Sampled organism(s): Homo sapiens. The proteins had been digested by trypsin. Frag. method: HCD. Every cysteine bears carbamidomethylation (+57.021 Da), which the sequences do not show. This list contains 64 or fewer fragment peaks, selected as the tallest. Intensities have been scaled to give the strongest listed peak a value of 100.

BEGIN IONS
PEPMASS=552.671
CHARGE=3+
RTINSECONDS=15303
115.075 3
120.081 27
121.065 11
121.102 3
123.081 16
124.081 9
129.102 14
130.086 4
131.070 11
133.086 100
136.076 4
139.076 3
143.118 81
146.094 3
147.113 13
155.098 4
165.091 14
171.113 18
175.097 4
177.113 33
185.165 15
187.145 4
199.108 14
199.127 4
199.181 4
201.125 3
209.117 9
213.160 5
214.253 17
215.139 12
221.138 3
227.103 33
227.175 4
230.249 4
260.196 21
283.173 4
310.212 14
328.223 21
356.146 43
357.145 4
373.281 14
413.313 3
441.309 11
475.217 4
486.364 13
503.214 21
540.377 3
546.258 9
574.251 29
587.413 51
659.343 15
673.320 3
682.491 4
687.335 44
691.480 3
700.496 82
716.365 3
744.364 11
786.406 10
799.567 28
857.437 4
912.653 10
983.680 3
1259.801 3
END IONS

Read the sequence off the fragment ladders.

The neutral mass is 1654.991 Da for the 3+ precursor at m/z 552.671.

y-ion series, C-terminus onward, starting at 19.018 (water plus a proton):
y1 147.113: +128.095 = K
y2 260.196: +113.083 = L/I
y3 373.281: +113.085 = L/I
y4 486.364: +113.083 = L/I
y5 587.413: +101.049 = T
y6 700.496: +113.083 = L/I
y7 799.567: +99.071 = V
y8 912.653: +113.086 = L/I
y9 983.680: +71.027 = A
y11 1259.801: +276.121 = a gap that could be E + F
Step from the last y ion to MH+: 396.20 = an unresolved gap

Beginning at a proton (1.007), read the b ions from the N-terminus:
b2 171.113: +170.106 = a gap that could be A + V, or G + L/I
b? 673.320: +502.207 = an unresolved gap
b? 744.364: +71.044 = A
b? 857.437: +113.073 = L/I

The complement of y 1259.801 lies 226.09 from b 171.113: a gap that could be E + P

Partial sequence: [170.106][226.09][276.121]ALVLTLLLK. Any L could be I.

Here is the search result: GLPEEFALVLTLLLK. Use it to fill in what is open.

170.106: GL, 170.106 by calculation
226.09: PE, 226.095 by calculation
276.121: EF, 276.111 by calculation
Calculated mass 1654.991 Da; observed 1654.991 Da.

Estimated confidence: 0.99
Peak identities: y1+ (147.113); y2+ (260.196); y3+ (373.281); y3++ (187.145); y4+ (486.364); y5+ (587.413); y6+ (700.496); y7+ (799.567); y8+ (912.653); y9+ (983.680); y11+ (1259.801); b2+ (171.113); b6+ (673.320); b7+ (744.364); b8+ (857.437); y1-H2O+ (129.102); y1-NH3+ (130.086); y6-H2O+ (682.491); a2+ (143.118); a7+ (716.365); int. LTL-H2O (310.212); int. LTL (328.223); int. PEE (356.146); int. LTLL (441.309); int. PEEF (503.214); int. PEEFA (574.251); int. PEEFAL (687.335); imm F (120.081)